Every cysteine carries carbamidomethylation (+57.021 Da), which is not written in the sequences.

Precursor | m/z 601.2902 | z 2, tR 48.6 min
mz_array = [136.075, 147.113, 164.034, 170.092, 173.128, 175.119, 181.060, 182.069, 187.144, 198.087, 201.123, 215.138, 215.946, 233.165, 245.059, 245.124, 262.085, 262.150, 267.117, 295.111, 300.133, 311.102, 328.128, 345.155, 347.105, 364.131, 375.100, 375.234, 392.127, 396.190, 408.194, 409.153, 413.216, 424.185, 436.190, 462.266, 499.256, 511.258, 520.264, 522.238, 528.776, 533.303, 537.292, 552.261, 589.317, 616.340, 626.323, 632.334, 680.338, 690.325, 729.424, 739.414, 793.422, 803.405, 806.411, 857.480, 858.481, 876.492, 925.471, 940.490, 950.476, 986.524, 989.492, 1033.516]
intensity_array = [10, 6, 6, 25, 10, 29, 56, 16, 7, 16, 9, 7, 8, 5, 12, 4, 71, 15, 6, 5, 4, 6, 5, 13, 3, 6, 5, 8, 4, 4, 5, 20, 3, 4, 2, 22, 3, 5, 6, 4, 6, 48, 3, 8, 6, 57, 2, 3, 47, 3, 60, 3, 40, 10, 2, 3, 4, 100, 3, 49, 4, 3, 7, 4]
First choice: NM(+15.99)FLM(+15.99)ASISR
Est. probability: 0.99
Formula: C50H84N14O16S2
Mass error: +2.3 ppm
Explained intensity: 70%
Bond coverage: 8 of 9
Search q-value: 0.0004
Observed mass: 1200.566 Da
Peak annotations: 173.128 int SI-CO, 175.119 y(1), 198.087 b(2)-CH4SO, 201.123 int SI, 245.059 b(2)-NH3, 245.124 y(2)-NH3, 262.085 b(2), 262.150 y(2), 267.117 int M(+15.99)F-CO, 295.111 int M(+15.99)F, 345.155 b(3)-CH4SO, 375.234 y(3), 392.127 b(3)-NH3, 408.194 int M(+15.99)FL, 409.153 b(3), 462.266 y(4), 522.238 b(4), 533.303 y(5), 616.340 y(6)-CH4SO, 680.338 y(6), 729.424 y(7)-CH4SO, 793.422 y(7), 876.492 y(8)-CH4SO, 940.490 y(8)

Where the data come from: enzyme=trypsin. Mass spectrometer used: Q Exactive.